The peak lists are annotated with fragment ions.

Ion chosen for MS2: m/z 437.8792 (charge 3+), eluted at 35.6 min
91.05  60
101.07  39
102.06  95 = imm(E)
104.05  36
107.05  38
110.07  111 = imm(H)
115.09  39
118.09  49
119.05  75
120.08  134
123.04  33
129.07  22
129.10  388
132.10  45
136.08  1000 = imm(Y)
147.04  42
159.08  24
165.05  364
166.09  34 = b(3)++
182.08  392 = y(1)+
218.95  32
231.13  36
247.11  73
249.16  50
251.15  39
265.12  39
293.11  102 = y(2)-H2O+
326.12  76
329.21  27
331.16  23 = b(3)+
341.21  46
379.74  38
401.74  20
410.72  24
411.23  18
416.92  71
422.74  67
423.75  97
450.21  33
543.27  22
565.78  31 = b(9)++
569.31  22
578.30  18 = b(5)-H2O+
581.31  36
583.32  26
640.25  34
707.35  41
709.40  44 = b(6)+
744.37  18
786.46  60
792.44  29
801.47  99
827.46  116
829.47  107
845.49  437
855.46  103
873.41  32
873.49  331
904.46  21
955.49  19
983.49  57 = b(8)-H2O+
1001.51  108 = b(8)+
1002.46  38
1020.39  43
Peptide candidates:
* KSDKHLYEEY (prob. 90%)
Formula: C59H86N14O20; Monoisotopic mass: 1310.6143 Da; Intensity explained: 35%; Protein: Bromodomain-containing protein 7 (BRD7, Q9NPI1); Protein's organism: Homo sapiens; Observed mass: 1310.616 Da

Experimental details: The sample originates from Homo sapiens. Sample conditions: extract: MHC class I immunoprecipitated peptides. Undigested sample; no protease applied. For these measurements the instrument was orbitrap.